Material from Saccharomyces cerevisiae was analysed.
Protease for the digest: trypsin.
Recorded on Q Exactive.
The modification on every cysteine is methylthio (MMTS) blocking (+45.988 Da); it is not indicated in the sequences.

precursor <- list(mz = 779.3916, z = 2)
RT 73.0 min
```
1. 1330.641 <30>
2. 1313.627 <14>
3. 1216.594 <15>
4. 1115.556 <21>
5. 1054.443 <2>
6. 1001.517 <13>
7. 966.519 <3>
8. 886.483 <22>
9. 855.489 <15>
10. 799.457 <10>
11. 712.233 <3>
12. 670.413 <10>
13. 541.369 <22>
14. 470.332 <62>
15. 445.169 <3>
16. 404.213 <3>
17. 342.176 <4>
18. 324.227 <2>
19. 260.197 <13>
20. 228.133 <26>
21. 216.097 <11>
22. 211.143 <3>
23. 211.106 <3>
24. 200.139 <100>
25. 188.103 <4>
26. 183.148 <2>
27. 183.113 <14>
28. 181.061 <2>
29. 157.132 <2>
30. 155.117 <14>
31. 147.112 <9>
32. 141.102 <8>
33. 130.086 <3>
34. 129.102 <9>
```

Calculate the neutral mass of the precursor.
Take the m/z, subtract 1.00728, multiply what remains by 2, and you get 1556.769 Da.

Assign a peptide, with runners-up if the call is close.
NINTNDSQ(+0.98)EAPILK
Assignment confidence: 0.99
Also possible: -

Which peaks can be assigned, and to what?
- y1-H2O, 129.102
- y1-NH3, 130.086
- y1, 147.112
- internal PI-CO, 183.148
- internal NT-CO, 188.103
- a2, 200.139
- b2-NH3, 211.106
- internal PI, 211.143
- internal NT, 216.097
- b2, 228.133
- y2, 260.197
- internal PIL, 324.227
- b3, 342.176
- internal NTND, 445.169
- y4, 470.332
- y5, 541.369
- y6, 670.413
- y7, 799.457
- y8, 886.483
- y9, 1001.517
- y10, 1115.556
- y11, 1216.594
- y12-NH3, 1313.627
- y12, 1330.641

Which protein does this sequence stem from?
Transcriptional activator of sulfur metabolism MET4 (MET4, P32389), residues 410 to 423.

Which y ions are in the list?
y1, y2, y4, y5, y6, y7, y8, y9, y10, y11 and y12.

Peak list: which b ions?
b2 and b3.

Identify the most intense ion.
The ion observed at m/z 200.139 is a2. It represents the first 2 residues (NI), charge 1+, minus CO.